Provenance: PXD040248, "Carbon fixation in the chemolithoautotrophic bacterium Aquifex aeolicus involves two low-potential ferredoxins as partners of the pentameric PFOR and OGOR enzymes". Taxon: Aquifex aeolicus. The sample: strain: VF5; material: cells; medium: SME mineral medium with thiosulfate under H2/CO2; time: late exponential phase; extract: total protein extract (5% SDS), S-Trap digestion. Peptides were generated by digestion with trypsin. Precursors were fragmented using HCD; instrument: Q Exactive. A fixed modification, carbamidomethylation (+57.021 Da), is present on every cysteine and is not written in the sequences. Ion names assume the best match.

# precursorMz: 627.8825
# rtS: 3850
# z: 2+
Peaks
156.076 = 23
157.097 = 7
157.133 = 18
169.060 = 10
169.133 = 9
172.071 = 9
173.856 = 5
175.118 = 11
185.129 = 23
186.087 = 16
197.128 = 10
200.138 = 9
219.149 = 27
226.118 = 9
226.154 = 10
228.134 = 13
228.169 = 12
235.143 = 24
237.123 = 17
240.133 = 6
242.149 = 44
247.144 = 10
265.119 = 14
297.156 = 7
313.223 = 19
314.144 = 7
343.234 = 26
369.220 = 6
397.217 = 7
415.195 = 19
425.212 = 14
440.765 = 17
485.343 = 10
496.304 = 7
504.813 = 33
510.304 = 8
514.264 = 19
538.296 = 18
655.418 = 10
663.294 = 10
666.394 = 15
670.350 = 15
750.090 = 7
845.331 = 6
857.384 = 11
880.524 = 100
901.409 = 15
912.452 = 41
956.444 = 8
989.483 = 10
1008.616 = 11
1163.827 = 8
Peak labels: {"y3 +PVK": 343.234, "y6 +AQI": 655.418, "y8 +PQ": 880.524, "y8^2": 440.765, "y9 +K": 1008.616, "y9^2": 504.813, "b2 +FV": 247.144, "y2-H2O": 228.169, "y9-NH3^2": 496.304, "a2": 219.149, "int. PQA": 297.156, "int. PQAQ": 425.212, "int. PQAQI": 538.296}
Candidate sequences: {"FVKPQAQIPVK": "90%"}
Monoisotopic mass: 1253.7496 Da
Intensity explained: 35%
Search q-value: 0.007
From protein: Iron-sulfur cluster carrier protein (mrp, O66946)
Protein positions: 74-84
Protein's organism: Aquifex aeolicus
Neutral mass: 1253.750 Da
Residues whose order the peaks leave open: F1-V2, P4-Q5, A6-I8, P9-K11